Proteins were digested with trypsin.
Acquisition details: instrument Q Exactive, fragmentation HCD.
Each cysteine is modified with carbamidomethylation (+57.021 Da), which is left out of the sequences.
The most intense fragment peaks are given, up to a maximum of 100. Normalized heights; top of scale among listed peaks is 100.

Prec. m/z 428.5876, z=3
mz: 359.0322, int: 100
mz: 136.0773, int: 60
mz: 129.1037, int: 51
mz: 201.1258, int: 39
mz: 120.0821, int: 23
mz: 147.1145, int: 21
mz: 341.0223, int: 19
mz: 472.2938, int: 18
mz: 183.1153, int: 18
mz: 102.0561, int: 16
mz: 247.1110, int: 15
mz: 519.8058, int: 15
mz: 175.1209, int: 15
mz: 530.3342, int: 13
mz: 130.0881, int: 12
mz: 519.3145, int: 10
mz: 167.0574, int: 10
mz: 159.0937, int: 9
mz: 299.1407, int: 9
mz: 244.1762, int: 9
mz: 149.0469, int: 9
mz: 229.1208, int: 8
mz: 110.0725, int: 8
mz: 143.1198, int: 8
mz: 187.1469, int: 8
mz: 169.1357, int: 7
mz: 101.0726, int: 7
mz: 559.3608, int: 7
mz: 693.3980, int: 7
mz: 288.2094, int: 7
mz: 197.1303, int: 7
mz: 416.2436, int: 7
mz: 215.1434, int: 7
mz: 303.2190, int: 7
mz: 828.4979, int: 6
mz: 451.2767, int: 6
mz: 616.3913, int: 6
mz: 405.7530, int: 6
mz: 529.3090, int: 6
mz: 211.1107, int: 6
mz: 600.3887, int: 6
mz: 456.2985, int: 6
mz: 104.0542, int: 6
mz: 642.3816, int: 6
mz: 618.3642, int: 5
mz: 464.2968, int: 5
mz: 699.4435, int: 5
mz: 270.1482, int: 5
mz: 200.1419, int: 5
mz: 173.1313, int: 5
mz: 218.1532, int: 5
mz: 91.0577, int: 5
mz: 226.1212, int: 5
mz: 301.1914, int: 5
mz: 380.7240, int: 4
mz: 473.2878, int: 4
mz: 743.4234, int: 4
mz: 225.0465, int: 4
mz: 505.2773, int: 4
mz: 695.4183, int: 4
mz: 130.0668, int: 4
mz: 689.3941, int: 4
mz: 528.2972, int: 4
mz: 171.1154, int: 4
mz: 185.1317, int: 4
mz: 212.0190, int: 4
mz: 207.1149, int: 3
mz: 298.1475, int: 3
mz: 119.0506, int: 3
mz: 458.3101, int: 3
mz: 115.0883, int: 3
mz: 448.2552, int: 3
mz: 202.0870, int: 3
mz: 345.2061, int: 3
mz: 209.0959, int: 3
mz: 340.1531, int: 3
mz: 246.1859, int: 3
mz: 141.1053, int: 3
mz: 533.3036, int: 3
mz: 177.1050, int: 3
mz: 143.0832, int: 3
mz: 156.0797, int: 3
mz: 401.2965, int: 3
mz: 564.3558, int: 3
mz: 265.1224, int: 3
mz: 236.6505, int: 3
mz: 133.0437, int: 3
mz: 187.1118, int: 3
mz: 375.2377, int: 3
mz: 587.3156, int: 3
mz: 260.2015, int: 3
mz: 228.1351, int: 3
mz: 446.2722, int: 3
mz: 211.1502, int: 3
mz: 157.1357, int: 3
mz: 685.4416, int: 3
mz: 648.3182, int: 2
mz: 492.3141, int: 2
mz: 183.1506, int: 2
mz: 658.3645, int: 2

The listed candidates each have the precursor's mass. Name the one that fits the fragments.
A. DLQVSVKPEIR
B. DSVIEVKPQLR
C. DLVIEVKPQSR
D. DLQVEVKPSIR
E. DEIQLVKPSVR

D, peptide DLQVEVKPSIR.

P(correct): 99%
Annotated peaks:
y1 +R	175.1209
y2 +I	288.2094
y3 +S	375.2377
y4 +P	472.2938
y4^2	236.6505
y5 +K	600.3887
y7 +EV	828.4979
y8^2 +V	464.2968
b2 +DL	229.1208
y4-NH3^2	228.1351
y7-H2O^2	405.7530
y9-H2O^2	519.3145
y9-NH3^2	519.8058
b2-H2O	211.1107
b3-NH3	340.1531
a2	201.1258
Q immonium	101.0726
E immonium	102.0561